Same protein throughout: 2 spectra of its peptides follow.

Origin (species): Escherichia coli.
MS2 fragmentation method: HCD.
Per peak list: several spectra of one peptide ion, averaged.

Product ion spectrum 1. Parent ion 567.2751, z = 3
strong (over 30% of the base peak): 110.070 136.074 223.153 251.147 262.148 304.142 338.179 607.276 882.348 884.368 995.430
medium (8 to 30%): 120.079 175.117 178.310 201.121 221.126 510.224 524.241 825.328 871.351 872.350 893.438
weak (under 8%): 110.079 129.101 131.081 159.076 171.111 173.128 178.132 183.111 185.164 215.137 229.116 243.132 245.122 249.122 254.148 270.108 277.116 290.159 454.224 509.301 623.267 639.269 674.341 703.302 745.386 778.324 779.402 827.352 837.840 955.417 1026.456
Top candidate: ASLGVVM(+15.99)AAGGYPGDYR
Confidence in the match: 99%
Other candidates: nothing close
Interpreted peaks:
| m/z | ion |
|---|---|
| 175.117 | y1 +R |
| 338.179 | y2 +Y |
| 510.224 | y4 +GD |
| 607.276 | y5 +P |
| 304.142 | y5(2+) |
| 827.352 | y7 +GY |
| 884.368 | y8 +G |
| 955.417 | y9 +A |
| 1026.456 | y10 +A |
| 159.076 | b2 +AS |
| 674.341 | b7 |
| 745.386 | b8 +A |
| 254.148 | b3-H2O |
| 509.301 | b6-H2O |
| 131.081 | a2 |
| 270.108 | PGD internal |
| 136.074 | Imm-Y |

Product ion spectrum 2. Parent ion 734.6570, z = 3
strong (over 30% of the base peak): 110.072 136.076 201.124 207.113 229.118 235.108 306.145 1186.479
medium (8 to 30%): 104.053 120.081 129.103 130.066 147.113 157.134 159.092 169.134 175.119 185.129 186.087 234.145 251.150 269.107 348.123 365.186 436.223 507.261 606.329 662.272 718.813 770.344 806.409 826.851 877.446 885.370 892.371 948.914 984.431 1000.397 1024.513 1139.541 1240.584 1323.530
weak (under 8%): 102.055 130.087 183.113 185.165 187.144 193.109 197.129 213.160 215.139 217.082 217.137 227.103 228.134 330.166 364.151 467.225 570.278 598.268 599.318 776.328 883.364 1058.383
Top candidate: AYALMTDIHWDDC(+57.02)FC(+57.02)RK
Confidence in the match: 99%
Other candidates: nothing close
Interpreted peaks:
| m/z | ion |
|---|---|
| 147.113 | y1 +K |
| 770.344 | y5 |
| 885.370 | y6 +D |
| 1000.397 | y7 +D |
| 1186.479 | y8 +W |
| 1323.530 | y9 +H |
| 662.272 | y9(2+) |
| 718.813 | y10(2+) +I |
| 776.328 | y11(2+) +D |
| 826.851 | y12(2+) +T |
| 892.371 | y13(2+) +M |
| 948.914 | y14(2+) +L |
| 984.431 | y15(2+) +A |
| 235.108 | b2 +AY |
| 306.145 | b3 +A |
| 129.103 | y1-H2O |
| 130.087 | y1-NH3 |
| 883.364 | y13-H2O(2+) |
| 207.113 | a2 |
| 157.134 | AL-CO internal |
| 185.129 | AL internal |
| 201.124 | DI-CO internal |
| 217.082 | TD internal |
| 229.118 | DI internal |
| 251.150 | IH internal |
| 330.166 | TDI internal |
| 348.123 | MTD internal |
| 467.225 | TDIH internal |
| 104.053 | Imm-M |
| 110.072 | Imm-H |
| 120.081 | Imm-F |
| 136.076 | Imm-Y |
| 159.092 | Imm-W |

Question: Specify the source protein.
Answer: Phosphoribosylamine--glycine ligase (purD, P15640).

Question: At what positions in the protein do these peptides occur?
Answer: ASLGVVMAAGGYPGDYR (330-346), AYALMTDIHWDDCFCRK (401-417).

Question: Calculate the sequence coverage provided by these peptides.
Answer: Together they cover 34 out of 429 residues (8%).